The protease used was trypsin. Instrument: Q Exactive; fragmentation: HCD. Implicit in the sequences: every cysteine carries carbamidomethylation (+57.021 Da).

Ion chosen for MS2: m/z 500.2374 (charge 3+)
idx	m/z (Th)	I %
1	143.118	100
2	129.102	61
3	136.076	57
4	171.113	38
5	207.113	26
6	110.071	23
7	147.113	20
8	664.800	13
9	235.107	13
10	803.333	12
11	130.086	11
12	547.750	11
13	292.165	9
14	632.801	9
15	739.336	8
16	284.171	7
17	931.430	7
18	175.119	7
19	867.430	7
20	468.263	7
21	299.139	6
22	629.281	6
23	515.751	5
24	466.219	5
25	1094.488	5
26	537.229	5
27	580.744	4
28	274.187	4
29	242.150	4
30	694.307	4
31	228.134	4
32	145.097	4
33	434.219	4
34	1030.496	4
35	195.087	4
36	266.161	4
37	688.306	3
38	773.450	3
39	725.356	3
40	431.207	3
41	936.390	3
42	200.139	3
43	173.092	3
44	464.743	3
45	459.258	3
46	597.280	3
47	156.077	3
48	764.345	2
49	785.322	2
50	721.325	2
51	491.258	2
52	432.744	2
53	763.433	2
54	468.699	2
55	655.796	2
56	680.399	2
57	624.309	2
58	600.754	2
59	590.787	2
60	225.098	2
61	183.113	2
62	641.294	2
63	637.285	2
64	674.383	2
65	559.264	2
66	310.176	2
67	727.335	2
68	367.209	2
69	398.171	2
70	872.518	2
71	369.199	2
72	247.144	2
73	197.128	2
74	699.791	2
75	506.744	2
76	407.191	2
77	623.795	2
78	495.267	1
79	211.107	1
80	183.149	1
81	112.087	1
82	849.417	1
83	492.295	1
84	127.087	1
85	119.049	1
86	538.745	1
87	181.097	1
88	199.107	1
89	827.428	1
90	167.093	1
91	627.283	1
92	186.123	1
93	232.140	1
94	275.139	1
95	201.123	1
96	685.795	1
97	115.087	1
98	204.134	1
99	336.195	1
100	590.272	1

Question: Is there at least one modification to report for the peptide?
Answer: Yes, it bears oxidation on M10.

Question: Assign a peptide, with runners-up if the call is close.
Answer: AVAYYKDEQM[Oxidation]HK [99%]

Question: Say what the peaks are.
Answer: 143.118 a_2, 129.102 y_1-18, 136.076 imm. Y, 171.113 b_2, 207.113 internal AY-28, 110.071 imm. H, 147.113 y_1, 664.800 y_10^2, 235.107 internal AY, 803.333 y_6, 130.086 y_1-17, 547.750 y_8^2, 292.165 internal YK, 632.801 y_10-64^2, 739.336 y_6-64, 284.171 y_2, 931.430 y_7, 867.430 y_7-64, 629.281 y_9^2, 515.751 y_8-64^2, 466.219 y_7^2, 1094.488 y_8, 242.150 b_3, 434.219 y_7-64^2, 1030.496 y_8-64, 266.161 y_2-18, 688.306 y_5, 431.207 y_3, 597.280 y_9-64^2, 785.322 y_6-18, 655.796 y_10-18^2, 624.309 y_5-64, 559.264 y_4, 367.209 y_3-64, 398.171 internal AYY, 407.191 internal YKD, 495.267 y_4-64, 538.745 y_8-18^2

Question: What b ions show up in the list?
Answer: b2 and b3.

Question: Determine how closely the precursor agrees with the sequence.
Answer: Calculated m/z 500.2380 implies an error of -1.2 ppm.